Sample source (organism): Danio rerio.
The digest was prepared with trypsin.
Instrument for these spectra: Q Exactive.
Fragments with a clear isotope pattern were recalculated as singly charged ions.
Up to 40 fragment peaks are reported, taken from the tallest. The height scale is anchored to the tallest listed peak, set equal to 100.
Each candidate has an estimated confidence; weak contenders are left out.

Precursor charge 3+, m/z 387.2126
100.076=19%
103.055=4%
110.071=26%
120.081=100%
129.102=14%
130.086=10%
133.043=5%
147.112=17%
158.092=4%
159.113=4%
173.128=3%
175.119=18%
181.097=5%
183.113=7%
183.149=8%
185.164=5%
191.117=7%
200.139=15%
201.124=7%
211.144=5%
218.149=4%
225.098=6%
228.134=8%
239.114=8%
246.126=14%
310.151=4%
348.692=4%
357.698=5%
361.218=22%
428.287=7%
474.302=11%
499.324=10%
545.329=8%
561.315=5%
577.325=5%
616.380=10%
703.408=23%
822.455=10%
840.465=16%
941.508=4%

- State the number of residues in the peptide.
  Residues: 11.

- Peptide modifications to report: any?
  No, none.

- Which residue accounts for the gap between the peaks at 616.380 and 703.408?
  The separation is 87.028, consistent with serine (S) at residue mass 87.032.

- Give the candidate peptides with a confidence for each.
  {"FATHSAALSVR": 0.99}

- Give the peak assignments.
  immonium H = 110.07, immonium F = 120.08, y(1)-17 = 158.09, int(LS-28) = 173.13, y(1) = 175.12, int(LS-18) = 183.11, a(2) = 191.12, int(LS) = 201.12, int(HS) = 225.10, int(TH) = 239.11, int(ATH) = 310.15, y(3) = 361.22, y(4) = 474.30, y(6) = 616.38, y(7) = 703.41, y(8)-18 = 822.46, y(8) = 840.47, y(9) = 941.51

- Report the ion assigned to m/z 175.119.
  m/z 175.119 represents y(1), namely the last residue (R), charge 1+.